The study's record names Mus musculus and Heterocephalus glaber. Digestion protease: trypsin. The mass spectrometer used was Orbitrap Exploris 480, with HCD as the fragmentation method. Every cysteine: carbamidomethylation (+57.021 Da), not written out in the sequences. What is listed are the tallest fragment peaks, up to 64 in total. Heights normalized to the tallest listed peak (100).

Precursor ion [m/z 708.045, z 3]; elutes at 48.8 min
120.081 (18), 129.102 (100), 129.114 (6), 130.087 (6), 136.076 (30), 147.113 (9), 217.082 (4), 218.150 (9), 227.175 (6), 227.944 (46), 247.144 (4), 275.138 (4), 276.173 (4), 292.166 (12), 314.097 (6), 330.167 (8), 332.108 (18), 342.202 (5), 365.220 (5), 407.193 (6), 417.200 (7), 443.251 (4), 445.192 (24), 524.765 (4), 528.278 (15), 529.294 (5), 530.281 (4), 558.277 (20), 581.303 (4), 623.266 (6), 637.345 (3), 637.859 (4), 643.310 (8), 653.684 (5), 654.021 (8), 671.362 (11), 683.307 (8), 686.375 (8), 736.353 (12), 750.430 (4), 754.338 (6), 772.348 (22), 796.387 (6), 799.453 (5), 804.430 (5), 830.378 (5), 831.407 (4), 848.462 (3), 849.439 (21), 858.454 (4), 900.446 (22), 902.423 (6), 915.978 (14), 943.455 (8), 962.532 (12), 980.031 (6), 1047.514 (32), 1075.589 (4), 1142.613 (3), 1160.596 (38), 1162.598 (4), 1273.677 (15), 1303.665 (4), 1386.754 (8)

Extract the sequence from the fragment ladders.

The precursor m/z of 708.045 at charge 3+ translates to a neutral mass of 2121.113 Da.

For the y series, read from the C-terminus and start from water plus a proton (19.018):
y1 147.113: +128.095 = K
y2 218.150: +71.037 = A
y3 365.220: +147.070 = F
y4 528.278: +163.058 = Y
y5 643.310: +115.032 = D
y6 772.348: +129.038 = E
y7 900.446: +128.098 = K
y8 1047.514: +147.068 = F
y9 1160.596: +113.082 = L/I
y10 1273.677: +113.081 = L/I
y11 1386.754: +113.077 = L/I
Between the last y ion and the whole peptide (MH+): 735.37 = an unresolved gap

b ladder (N-terminus first), start = proton (1.007):
b2 292.166: +291.159 = perhaps K + Y (order unknown)
b3 407.193: +115.027 = D
b5 623.266: +216.073 = perhaps D + T, or E + S (order unknown)
b6 736.353: +113.087 = L/I
b7 849.439: +113.086 = L/I
b8 962.532: +113.093 = L/I

These singly charged ions give only part of the sequence: [gap 291.159]D[gap 216.073]LLLLFKEDYFAK. L = Leu or Ile.

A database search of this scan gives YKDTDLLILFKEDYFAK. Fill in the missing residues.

291.159 Da is YK, whose residues add up to 291.158.
216.073 Da is TD, whose residues add up to 216.075.
Whole peptide: calculated 2121.103 Da, measured 2121.113.

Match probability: 99%
Peak labels: 147.113 [y1], 218.150 [y2], 365.220 [y3], 528.278 [y4], 643.310 [y5], 772.348 [y6], 900.446 [y7], 1047.514 [y8], 1160.596 [y9], 1273.677 [y10], 637.345 [y10 2+], 1386.754 [y11], 750.430 [y12 2+], 858.454 [y14 2+], 915.978 [y15 2+], 980.031 [y16 2+], 653.684 [y16 3+], 292.166 [b2], 407.193 [b3], 623.266 [b5], 736.353 [b6], 849.439 [b7], 962.532 [b8], 1075.589 [b9], 129.102 [y1-H2O], 130.087 [y1-NH3], 754.338 [y6-H2O], 275.138 [b2-NH3], 529.294 [b9-H2O 2+], 217.082 [int DT], 227.175 [int LL], 276.173 [int FK], 314.097 [int DTD-H2O], 330.167 [int TDL], 332.108 [int DTD], 342.202 [int DLL], 443.251 [int TDLL], 445.192 [int DTDL], 120.081 [Imm-F], 136.076 [Imm-Y], 654.021 [y16 3+ 13C]